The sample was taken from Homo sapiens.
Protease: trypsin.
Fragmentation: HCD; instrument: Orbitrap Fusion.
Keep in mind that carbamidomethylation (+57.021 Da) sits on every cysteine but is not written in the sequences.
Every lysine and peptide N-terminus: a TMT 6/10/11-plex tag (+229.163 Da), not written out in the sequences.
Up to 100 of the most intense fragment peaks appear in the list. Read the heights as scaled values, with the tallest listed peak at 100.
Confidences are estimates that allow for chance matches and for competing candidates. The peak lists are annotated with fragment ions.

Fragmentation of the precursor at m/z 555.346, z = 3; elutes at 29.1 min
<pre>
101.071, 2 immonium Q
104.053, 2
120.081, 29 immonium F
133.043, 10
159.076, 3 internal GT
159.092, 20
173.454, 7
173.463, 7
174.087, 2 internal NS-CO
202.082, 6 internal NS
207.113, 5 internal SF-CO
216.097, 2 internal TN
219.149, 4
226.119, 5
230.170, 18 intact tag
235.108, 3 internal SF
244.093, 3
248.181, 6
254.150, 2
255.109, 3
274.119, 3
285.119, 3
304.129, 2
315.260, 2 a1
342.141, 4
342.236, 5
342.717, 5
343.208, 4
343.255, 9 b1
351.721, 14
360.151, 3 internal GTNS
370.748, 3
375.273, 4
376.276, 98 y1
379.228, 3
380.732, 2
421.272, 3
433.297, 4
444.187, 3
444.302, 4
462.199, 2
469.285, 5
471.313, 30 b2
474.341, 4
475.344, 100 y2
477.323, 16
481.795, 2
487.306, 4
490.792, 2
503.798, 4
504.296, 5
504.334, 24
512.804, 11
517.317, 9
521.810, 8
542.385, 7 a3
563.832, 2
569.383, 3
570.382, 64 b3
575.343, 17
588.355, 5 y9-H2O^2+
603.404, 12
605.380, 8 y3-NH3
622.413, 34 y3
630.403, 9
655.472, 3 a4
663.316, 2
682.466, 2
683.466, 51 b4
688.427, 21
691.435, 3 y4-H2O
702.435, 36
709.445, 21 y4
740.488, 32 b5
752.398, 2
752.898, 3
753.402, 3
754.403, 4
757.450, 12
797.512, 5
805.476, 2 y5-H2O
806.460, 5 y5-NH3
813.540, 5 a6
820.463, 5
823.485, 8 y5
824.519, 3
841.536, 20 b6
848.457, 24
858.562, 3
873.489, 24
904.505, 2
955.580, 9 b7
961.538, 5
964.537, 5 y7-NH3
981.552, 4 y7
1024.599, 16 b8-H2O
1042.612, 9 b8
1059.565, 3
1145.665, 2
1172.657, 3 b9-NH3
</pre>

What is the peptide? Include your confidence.
LQVLGTNSFVK 99%

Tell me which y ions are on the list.
y1, y2, y3, y4, y5 and y7.

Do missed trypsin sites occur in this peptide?
No.